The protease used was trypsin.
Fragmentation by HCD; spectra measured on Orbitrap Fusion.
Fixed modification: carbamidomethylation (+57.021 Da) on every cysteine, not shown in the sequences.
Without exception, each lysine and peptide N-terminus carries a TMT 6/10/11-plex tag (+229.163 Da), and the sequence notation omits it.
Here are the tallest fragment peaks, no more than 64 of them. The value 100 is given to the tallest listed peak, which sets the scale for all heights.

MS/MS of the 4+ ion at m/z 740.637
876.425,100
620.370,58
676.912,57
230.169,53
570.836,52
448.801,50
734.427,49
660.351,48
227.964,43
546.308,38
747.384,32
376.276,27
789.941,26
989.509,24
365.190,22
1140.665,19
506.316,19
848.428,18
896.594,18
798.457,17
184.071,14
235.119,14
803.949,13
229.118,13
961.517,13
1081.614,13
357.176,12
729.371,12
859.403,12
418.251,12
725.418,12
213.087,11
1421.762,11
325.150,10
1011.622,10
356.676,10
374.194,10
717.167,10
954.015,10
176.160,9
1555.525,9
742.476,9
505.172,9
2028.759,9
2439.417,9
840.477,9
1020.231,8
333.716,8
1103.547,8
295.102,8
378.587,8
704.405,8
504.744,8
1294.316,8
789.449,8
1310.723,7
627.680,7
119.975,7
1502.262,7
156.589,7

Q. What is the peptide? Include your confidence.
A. TSQNSELNNM[+15.9949]QDLVEDYKK (99%)

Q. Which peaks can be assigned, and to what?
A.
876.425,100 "b6"
620.370,58 "y6^2+"
676.912,57 "y7^2+"
230.169,53 "intact tag"
570.836,52 "y5^2+"
448.801,50 "y3^2+"
734.427,49 "y8^2+"
660.351,48 "b4"
227.964,43 "unassigned"
546.308,38 "b3"
747.384,32 "b5"
376.276,27 "y1"
789.941,26 "y9-NH3^2+"
989.509,24 "b7"
365.190,22 "unassigned"
1140.665,19 "y5"
506.316,19 "y4^2+"
848.428,18 "a6"
896.594,18 "y3"
798.457,17 "y9^2+"
184.071,14 "unassigned"
235.119,14 "unassigned"
803.949,13 "unassigned"
229.118,13 "int. DL"
961.517,13 "a7"
1081.614,13 "unassigned"
357.176,12 "int. ELN"
729.371,12 "b5-H2O"
859.403,12 "b6-NH3"
418.251,12 "b2"
725.418,12 "y8-H2O^2+"
213.087,11 "unassigned"
1421.762,11 "unassigned"
325.150,10 "unassigned"
1011.622,10 "y4"
356.676,10 "unassigned"
374.194,10 "unassigned"
717.167,10 "unassigned"
954.015,10 "unassigned"
176.160,9 "unassigned"
1555.525,9 "unassigned"
742.476,9 "unassigned"
505.172,9 "int. NM[+15.9949]QD"
2028.759,9 "unassigned"
2439.417,9 "unassigned"
840.477,9 "unassigned"
1020.231,8 "unassigned"
333.716,8 "unassigned"
1103.547,8 "b8"
295.102,8 "unassigned"
378.587,8 "unassigned"
704.405,8 "unassigned"
504.744,8 "unassigned"
1294.316,8 "unassigned"
789.449,8 "y9-H2O^2+"
1310.723,7 "unassigned"
627.680,7 "unassigned"
119.975,7 "unassigned"
1502.262,7 "unassigned"
156.589,7 "unassigned"

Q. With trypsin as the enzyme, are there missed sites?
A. 1, on the C-terminal side of K18.

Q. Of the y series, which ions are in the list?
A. y1, y3, y4, y5, y6, y7, y8 and y9.